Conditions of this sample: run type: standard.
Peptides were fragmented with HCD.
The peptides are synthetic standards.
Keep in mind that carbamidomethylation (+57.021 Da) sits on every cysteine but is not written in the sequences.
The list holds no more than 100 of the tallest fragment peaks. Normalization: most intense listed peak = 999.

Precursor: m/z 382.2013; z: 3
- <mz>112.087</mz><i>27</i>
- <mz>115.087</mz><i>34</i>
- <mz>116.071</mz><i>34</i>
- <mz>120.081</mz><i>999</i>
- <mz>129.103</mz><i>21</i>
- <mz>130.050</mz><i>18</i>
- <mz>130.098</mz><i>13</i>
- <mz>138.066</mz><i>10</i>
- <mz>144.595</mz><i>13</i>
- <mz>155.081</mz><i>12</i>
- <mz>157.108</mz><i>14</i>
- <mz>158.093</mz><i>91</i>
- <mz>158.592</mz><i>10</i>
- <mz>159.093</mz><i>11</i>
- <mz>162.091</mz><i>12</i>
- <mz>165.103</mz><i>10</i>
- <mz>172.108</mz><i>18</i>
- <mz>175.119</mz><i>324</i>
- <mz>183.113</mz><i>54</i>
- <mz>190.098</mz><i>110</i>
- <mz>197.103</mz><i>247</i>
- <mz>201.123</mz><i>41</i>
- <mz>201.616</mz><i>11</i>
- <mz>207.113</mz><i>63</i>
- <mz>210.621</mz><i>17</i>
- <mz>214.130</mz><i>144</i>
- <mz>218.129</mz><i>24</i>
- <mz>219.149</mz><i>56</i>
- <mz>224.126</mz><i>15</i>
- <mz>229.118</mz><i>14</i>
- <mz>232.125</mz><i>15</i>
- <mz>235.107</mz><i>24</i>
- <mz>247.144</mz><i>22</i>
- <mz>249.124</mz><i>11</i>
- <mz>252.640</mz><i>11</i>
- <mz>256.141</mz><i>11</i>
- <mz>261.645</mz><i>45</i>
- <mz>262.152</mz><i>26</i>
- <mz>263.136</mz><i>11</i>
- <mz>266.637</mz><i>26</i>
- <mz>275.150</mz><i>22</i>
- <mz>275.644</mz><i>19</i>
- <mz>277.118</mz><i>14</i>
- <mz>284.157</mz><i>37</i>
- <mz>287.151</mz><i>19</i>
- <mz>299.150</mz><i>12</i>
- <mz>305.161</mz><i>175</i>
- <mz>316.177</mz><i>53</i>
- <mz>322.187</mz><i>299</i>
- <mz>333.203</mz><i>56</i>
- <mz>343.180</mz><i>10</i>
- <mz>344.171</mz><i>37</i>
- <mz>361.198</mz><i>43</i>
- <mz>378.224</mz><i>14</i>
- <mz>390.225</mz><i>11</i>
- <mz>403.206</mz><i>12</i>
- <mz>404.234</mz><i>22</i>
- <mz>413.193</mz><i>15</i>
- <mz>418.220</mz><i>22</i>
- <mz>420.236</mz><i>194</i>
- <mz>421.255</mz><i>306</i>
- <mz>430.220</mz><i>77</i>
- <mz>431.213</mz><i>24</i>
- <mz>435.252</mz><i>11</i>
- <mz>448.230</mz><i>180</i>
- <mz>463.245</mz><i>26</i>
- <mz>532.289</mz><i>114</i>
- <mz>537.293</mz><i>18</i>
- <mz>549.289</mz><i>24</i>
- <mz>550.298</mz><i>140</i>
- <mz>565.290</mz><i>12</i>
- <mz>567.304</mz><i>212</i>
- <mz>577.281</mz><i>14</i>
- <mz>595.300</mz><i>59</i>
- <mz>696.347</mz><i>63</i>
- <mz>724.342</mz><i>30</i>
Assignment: GRFSFEVFR (0.99)
Modified residues: none; Monoisotopic mass: 1143.5825 Da; Mass error: -0.4 ppm; Explained intensity: 81%
Marked peaks: y1 +R at 175.119, y2 +F at 322.187, y3 +V at 421.255, y4 +E at 550.298, b2 +GR at 214.130, b3 +F at 361.198, b4 +S at 448.230, b5 +F at 595.300, b6 +E at 724.342, y1-H2O at 157.108, y1-NH3 at 158.093, y2-NH3 at 305.161, y4-H2O at 532.289, b2-NH3 at 197.103, b3-NH3 at 344.171, b4-H2O at 430.220, b7-H2O(2+) at 403.206, a3 at 333.203, a4 at 420.236, a5 at 567.304, a6 at 696.347, int(EV-CO) at 201.123, int(FS-CO) at 207.113, int(VF-CO) at 219.149, int(EV) at 229.118, int(FS) at 235.107, int(VF) at 247.144, int(FE-CO) at 249.124, int(FE) at 277.118, imm R-NH3 at 112.087, imm F at 120.081